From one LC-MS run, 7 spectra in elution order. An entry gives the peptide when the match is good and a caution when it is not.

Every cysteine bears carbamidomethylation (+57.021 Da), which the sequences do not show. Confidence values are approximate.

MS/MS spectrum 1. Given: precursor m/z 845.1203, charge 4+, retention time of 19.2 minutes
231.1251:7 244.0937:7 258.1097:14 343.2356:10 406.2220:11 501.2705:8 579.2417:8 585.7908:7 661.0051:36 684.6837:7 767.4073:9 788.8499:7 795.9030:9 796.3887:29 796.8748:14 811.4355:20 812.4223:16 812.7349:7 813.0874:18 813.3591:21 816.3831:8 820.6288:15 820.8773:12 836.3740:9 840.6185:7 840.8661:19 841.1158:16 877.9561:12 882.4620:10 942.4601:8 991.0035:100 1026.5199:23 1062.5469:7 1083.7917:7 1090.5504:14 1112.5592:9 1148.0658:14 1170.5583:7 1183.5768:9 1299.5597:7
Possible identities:
* KHSSDVLKEESEDDQNHSDEDNTEVS(ph)PVK	possible, 55%
Ion assignments:
231.1251 7 unassigned
244.0937 7 unassigned
258.1097 14 unassigned
343.2356 10 y3
406.2220 11 unassigned
501.2705 8 unassigned
579.2417 8 unassigned
585.7908 7 unassigned
661.0051 36 unassigned
684.6837 7 unassigned
767.4073 9 b7
788.8499 7 unassigned
795.9030 9 unassigned
796.3887 29 unassigned
796.8748 14 unassigned
811.4355 20 unassigned
812.4223 16 unassigned
812.7349 7 unassigned
813.0874 18 y28^4
813.3591 21 unassigned
816.3831 8 unassigned
820.6288 15 precursor-H3PO4^4
820.8773 12 precursor-H3PO4^4+i
836.3740 9 unassigned
840.6185 7 precursor-H2O^4
840.8661 19 precursor-NH3^4
841.1158 16 precursor-NH3^4+i
877.9561 12 unassigned
882.4620 10 unassigned
942.4601 8 unassigned
991.0035 100 unassigned
1026.5199 23 unassigned
1062.5469 7 unassigned
1083.7917 7 y28^3
1090.5504 14 unassigned
1112.5592 9 unassigned
1148.0658 14 unassigned
1170.5583 7 unassigned
1183.5768 9 unassigned
1299.5597 7 unassigned

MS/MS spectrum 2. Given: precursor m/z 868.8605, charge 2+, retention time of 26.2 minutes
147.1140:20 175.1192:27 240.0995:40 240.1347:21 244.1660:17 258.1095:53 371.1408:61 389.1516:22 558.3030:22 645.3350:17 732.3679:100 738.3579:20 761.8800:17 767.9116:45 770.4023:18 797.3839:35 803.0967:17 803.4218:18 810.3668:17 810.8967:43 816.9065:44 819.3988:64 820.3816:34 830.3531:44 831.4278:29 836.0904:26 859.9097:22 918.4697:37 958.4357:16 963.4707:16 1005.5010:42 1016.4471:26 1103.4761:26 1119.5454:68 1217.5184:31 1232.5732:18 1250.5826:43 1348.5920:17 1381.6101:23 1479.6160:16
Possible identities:
* EQMMNSSVSSGSGS(ph)LR	possible, 50%
* EQMMNSSVSSGS(ph)GSLR	possible, 45%
These differ only in where the modification sits.
Source protein: Disks large homolog 1 (Dlg1, Q811D0)
Ion assignments, taking the likeliest candidate:
147.1140 20 unassigned
175.1192 27 y1
240.0995 40 b2-H2O
240.1347 21 unassigned
244.1660 17 unassigned
258.1095 53 b2
371.1408 61 b3-H2O
389.1516 22 b3
558.3030 22 y6-H3PO4
645.3350 17 y7-H3PO4
732.3679 100 y8-H3PO4
738.3579 20 unassigned
761.8800 17 unassigned
767.9116 45 unassigned
770.4023 18 unassigned
797.3839 35 unassigned
803.0967 17 unassigned
803.4218 18 unassigned
810.3668 17 unassigned
810.8967 43 unassigned
816.9065 44 unassigned
819.3988 64 unassigned
820.3816 34 unassigned
830.3531 44 y8
831.4278 29 y9-H3PO4
836.0904 26 unassigned
859.9097 22 unassigned
918.4697 37 y10-H3PO4
958.4357 16 unassigned
963.4707 16 unassigned
1005.5010 42 y11-H3PO4
1016.4471 26 y10
1103.4761 26 y11
1119.5454 68 y12-H3PO4
1217.5184 31 y12
1232.5732 18 unassigned
1250.5826 43 y13-H3PO4
1348.5920 17 unassigned
1381.6101 23 y14-H3PO4
1479.6160 16 y14

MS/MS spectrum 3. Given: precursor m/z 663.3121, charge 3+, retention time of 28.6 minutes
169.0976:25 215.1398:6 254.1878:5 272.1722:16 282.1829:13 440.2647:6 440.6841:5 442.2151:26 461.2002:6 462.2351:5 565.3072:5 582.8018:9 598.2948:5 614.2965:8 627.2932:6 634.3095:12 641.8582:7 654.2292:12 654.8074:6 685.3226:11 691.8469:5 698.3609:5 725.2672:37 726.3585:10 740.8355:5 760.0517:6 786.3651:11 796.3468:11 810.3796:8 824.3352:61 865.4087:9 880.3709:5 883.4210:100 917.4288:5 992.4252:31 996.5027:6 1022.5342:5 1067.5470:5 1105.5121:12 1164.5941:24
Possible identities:
* RSS(ph)DQAVPAIPTSNSYSK	possible, 55%
* RS(ph)SDQAVPAIPTSNSYSK	possible, 45%
These differ only in where the modification sits.
Source protein: Serine/threonine-protein kinase MARK2 (Mark2, Q05512)
Ion assignments, taking the likeliest candidate:
169.0976 25 internal-PA
215.1398 6 unassigned
254.1878 5 unassigned
272.1722 16 unassigned
282.1829 13 internal-PAI
440.2647 6 unassigned
440.6841 5 unassigned
442.2151 26 y8^2
461.2002 6 b8^2
462.2351 5 unassigned
565.3072 5 unassigned
582.8018 9 y11^2
598.2948 5 y5
614.2965 8 unassigned
627.2932 6 b6-H3PO4
634.3095 12 unassigned
641.8582 7 unassigned
654.2292 12 b5
654.8074 6 unassigned
685.3226 11 y6
691.8469 5 unassigned
698.3609 5 unassigned
725.2672 37 b6
726.3585 10 b7-H3PO4
740.8355 5 unassigned
760.0517 6 unassigned
786.3651 11 y7
796.3468 11 unassigned
810.3796 8 unassigned
824.3352 61 b7
865.4087 9 y8-H2O
880.3709 5 unassigned
883.4210 100 y8
917.4288 5 unassigned
992.4252 31 b9
996.5027 6 y9
1022.5342 5 unassigned
1067.5470 5 y10
1105.5121 12 b10
1164.5941 24 y11

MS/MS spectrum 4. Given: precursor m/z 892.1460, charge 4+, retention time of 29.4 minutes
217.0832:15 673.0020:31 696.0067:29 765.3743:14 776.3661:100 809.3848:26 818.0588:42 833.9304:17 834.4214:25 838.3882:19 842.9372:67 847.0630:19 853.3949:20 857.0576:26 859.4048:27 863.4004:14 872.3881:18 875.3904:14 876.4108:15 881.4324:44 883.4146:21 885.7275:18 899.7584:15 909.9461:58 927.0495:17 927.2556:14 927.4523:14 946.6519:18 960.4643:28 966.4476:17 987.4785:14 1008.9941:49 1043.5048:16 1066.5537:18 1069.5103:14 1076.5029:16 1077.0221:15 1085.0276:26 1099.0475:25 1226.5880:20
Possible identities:
* TDSFSNTASSPDATS(ph)PTGPLPSDQHQEDSGKAPR	likely, 65%
* TDSFSNTASS(ph)PDATSPTGPLPSDQHQEDSGKAPR	unlikely, 10%
These differ only in where the modification sits.
Ion assignments, taking the likeliest candidate:
217.0832 15 b2
673.0020 31 y19^3
696.0067 29 unassigned
765.3743 14 unassigned
776.3661 100 y14^2
809.3848 26 unassigned
818.0588 42 unassigned
833.9304 17 unassigned
834.4214 25 unassigned
838.3882 19 unassigned
842.9372 67 unassigned
847.0630 19 unassigned
853.3949 20 unassigned
857.0576 26 unassigned
859.4048 27 unassigned
863.4004 14 unassigned
872.3881 18 unassigned
875.3904 14 unassigned
876.4108 15 unassigned
881.4324 44 y16^2
883.4146 21 unassigned
885.7275 18 y25^3
899.7584 15 unassigned
909.9461 58 y17^2
927.0495 17 unassigned
927.2556 14 unassigned
927.4523 14 unassigned
946.6519 18 unassigned
960.4643 28 y18^2
966.4476 17 unassigned
987.4785 14 y9
1008.9941 49 y19^2
1043.5048 16 y20-H3PO4^2
1066.5537 18 unassigned
1069.5103 14 unassigned
1076.5029 16 unassigned
1077.0221 15 unassigned
1085.0276 26 unassigned
1099.0475 25 unassigned
1226.5880 20 unassigned

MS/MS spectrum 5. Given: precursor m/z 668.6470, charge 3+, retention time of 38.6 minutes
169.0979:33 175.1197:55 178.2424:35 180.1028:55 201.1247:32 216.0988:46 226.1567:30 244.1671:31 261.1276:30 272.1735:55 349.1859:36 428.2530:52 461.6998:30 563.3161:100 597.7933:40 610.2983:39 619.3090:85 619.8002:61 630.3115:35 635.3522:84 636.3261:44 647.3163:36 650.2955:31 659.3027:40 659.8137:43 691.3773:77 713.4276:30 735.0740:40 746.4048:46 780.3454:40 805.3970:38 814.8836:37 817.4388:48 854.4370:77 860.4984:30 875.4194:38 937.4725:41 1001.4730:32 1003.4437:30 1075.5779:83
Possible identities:
* KPS(ph)PPSSLEM(ox)YQTLSSR	possible, 60%
* KPSPPSS(ph)LEM(ox)YQTLSSR	unlikely, 15%
* KPSPPS(ph)SLEM(ox)YQTLSSR	unlikely, 10%
These differ only in where the modification sits.
Source protein: Stromal interaction molecule 2 (Stim2, P83093)
Ion assignments, taking the likeliest candidate:
169.0979 33 unassigned
175.1197 55 y1
178.2424 35 unassigned
180.1028 55 unassigned
201.1247 32 unassigned
216.0988 46 unassigned
226.1567 30 b2
244.1671 31 unassigned
261.1276 30 unassigned
272.1735 55 unassigned
349.1859 36 y3
428.2530 52 unassigned
461.6998 30 unassigned
563.3161 100 y5
597.7933 40 unassigned
610.2983 39 unassigned
619.3090 85 unassigned
619.8002 61 unassigned
630.3115 35 unassigned
635.3522 84 unassigned
636.3261 44 unassigned
647.3163 36 precursor-CH4SO^3
650.2955 31 unassigned
659.3027 40 unassigned
659.8137 43 unassigned
691.3773 77 y6
713.4276 30 unassigned
735.0740 40 unassigned
746.4048 46 unassigned
780.3454 40 unassigned
805.3970 38 unassigned
814.8836 37 unassigned
817.4388 48 unassigned
854.4370 77 y7
860.4984 30 unassigned
875.4194 38 unassigned
937.4725 41 y8-CH4SO
1001.4730 32 y8
1003.4437 30 b9
1075.5779 83 unassigned

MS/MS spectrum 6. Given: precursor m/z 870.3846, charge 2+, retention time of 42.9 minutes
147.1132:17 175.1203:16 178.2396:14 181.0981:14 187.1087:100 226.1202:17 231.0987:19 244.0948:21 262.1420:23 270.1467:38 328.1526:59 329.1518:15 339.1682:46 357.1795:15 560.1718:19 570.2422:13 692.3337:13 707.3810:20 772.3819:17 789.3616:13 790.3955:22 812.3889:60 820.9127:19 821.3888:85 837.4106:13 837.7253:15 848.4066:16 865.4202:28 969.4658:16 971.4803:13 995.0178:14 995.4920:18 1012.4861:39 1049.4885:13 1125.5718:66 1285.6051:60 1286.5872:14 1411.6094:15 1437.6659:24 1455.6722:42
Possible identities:
* ATLQEGHQFLCST(ph)PA	probable, 85%
Elemental formula: C71H111N20O27PS
Mass error: +9.2 ppm
Bond coverage: 5 of 14
Source protein: Bis(5'-nucleosyl)-tetraphosphatase [asymmetrical] (Nudt2, P56380)
Ion assignments:
147.1132 17 unassigned
175.1203 16 unassigned
178.2396 14 unassigned
181.0981 14 unassigned
187.1087 100 y2
226.1202 17 unassigned
231.0987 19 unassigned
244.0948 21 unassigned
262.1420 23 unassigned
270.1467 38 y3-H3PO4
328.1526 59 unassigned
329.1518 15 unassigned
339.1682 46 unassigned
357.1795 15 y4-H3PO4
560.1718 19 unassigned
570.2422 13 unassigned
692.3337 13 unassigned
707.3810 20 unassigned
772.3819 17 unassigned
789.3616 13 unassigned
790.3955 22 unassigned
812.3889 60 unassigned
820.9127 19 unassigned
821.3888 85 precursor-H3PO4^2
837.4106 13 unassigned
837.7253 15 unassigned
848.4066 16 unassigned
865.4202 28 b8
969.4658 16 unassigned
971.4803 13 unassigned
995.0178 14 unassigned
995.4920 18 unassigned
1012.4861 39 b9
1049.4885 13 unassigned
1125.5718 66 b10
1285.6051 60 b11
1286.5872 14 unassigned
1411.6094 15 unassigned
1437.6659 24 unassigned
1455.6722 42 b13-H3PO4

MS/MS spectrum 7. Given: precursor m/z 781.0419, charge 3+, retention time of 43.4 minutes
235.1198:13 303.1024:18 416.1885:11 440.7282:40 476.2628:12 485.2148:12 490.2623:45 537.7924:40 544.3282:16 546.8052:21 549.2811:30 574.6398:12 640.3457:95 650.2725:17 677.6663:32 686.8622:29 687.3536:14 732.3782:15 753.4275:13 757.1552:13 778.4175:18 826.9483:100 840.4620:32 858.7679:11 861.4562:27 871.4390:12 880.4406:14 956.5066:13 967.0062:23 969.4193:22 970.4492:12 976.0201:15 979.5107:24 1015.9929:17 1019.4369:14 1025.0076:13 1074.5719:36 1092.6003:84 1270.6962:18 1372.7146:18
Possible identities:
* GKEKEVDGLLTSDPMGS(ph)PVSSK	possible, 45%
* GKEKEVDGLLTSDPMGSPVSS(ph)K	unlikely, 10%
* GKEKEVDGLLTSDPMGSPVS(ph)SK	unlikely, 10%
These differ only in where the modification sits.
Ion assignments, taking the likeliest candidate:
235.1198 13 unassigned
303.1024 18 unassigned
416.1885 11 unassigned
440.7282 40 unassigned
476.2628 12 unassigned
485.2148 12 y9^2
490.2623 45 unassigned
537.7924 40 unassigned
544.3282 16 unassigned
546.8052 21 unassigned
549.2811 30 unassigned
574.6398 12 unassigned
640.3457 95 unassigned
650.2725 17 unassigned
677.6663 32 unassigned
686.8622 29 b13^2
687.3536 14 unassigned
732.3782 15 unassigned
753.4275 13 unassigned
757.1552 13 unassigned
778.4175 18 unassigned
826.9483 100 unassigned
840.4620 32 unassigned
858.7679 11 unassigned
861.4562 27 unassigned
871.4390 12 y9-H3PO4
880.4406 14 unassigned
956.5066 13 b9
967.0062 23 unassigned
969.4193 22 y9
970.4492 12 unassigned
976.0201 15 unassigned
979.5107 24 unassigned
1015.9929 17 unassigned
1019.4369 14 unassigned
1025.0076 13 unassigned
1074.5719 36 unassigned
1092.6003 84 unassigned
1270.6962 18 unassigned
1372.7146 18 b13

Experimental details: The sample analysed here came from Mus musculus. Recorded for this sample: strain: C57; material: sensorimotor cortex homogenate; treatment: alpha-synuclein preformed fibrils; time: 3 months post-injection; extract: phosphopeptide enrichment (PolyMAC). Digestion: trypsin. Spectra were acquired by HCD fragmentation; the instrument was Orbitrap Fusion Lumos.